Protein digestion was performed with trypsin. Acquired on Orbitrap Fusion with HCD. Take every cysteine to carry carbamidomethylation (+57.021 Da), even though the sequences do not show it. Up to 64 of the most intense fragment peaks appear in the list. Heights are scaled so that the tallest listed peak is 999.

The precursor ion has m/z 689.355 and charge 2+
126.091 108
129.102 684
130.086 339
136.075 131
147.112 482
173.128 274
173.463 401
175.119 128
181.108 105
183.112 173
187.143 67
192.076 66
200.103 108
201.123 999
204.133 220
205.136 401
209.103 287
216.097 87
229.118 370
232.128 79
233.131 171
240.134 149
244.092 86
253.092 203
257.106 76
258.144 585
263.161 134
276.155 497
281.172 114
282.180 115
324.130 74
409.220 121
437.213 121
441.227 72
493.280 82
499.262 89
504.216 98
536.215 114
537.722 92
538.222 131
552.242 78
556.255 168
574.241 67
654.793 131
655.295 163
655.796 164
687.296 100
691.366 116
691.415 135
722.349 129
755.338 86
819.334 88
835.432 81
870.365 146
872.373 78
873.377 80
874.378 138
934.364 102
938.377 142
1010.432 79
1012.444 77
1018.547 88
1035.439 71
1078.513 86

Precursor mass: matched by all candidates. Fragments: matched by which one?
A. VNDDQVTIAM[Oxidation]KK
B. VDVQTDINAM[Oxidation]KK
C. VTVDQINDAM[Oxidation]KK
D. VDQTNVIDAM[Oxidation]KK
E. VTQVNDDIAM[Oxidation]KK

Answer: C

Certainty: secure, 99%
Marked peaks: 201.123 [b2], 129.102 [y1-H2O], 147.112 [y1], 130.086 [y1-NH3], 173.128 [a2], 183.112 [b2-H2O], 722.349 [y6], 282.180 [b3-H2O], 1078.513 [y9], 493.280 [y4], 835.432 [y7]